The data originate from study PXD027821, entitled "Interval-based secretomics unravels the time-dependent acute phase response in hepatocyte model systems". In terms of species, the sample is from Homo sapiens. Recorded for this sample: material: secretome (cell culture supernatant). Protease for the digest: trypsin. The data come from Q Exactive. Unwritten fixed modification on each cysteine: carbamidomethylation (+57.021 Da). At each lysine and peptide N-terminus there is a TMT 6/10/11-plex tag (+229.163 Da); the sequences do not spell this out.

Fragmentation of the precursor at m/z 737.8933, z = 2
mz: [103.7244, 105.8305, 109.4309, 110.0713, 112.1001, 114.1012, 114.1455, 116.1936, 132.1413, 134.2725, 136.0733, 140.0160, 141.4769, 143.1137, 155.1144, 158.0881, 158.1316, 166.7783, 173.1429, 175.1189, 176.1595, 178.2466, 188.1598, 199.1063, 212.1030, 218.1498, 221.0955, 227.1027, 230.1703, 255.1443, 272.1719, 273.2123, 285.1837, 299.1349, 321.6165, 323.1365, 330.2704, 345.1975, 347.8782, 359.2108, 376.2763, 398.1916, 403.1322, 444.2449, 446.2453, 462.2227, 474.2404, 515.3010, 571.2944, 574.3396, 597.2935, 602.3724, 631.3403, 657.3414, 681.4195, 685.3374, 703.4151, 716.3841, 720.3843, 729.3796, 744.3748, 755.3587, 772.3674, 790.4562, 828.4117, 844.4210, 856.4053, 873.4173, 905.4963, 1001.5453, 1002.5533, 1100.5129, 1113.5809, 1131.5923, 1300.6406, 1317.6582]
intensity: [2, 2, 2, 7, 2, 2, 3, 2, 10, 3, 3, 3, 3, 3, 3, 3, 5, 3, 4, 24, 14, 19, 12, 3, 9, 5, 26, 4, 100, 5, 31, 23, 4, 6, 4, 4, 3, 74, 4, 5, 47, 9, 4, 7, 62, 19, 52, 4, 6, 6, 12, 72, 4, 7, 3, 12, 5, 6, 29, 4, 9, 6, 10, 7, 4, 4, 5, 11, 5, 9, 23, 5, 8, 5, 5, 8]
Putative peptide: DEPNSTPEK (prob. 99%)
Formula: C57[13C]8H105N13[15N]2O23
Theoretical neutral mass: 1473.7717 Da
Explained intensity: 54%
Backbone bonds with an ion: 7 of 8
From protein: Ribosomal L1 domain-containing protein 1 (RSL1D1, O76021)
Protein's organism: Homo sapiens
Measured neutral mass: 1473.772 Da
Order taken from the database: P7-E8
Assignments:
- y1, 376.2763
- y3, 602.3724
- y4, 703.4151
- y5, 790.4562
- y7, 1001.5453
- b1, 345.1975
- b2, 474.2404
- b3, 571.2944
- b4, 685.3374
- b5, 772.3674
- b6, 873.4173
- a2, 446.2453
- a4, 657.3414
- a5, 744.3748
- precursor-NH3²⁺, 729.3796
- internal TP, 199.1063
- internal PN, 212.1030
- internal EP, 227.1027
- internal PNS, 299.1349
- whole tag, 230.1703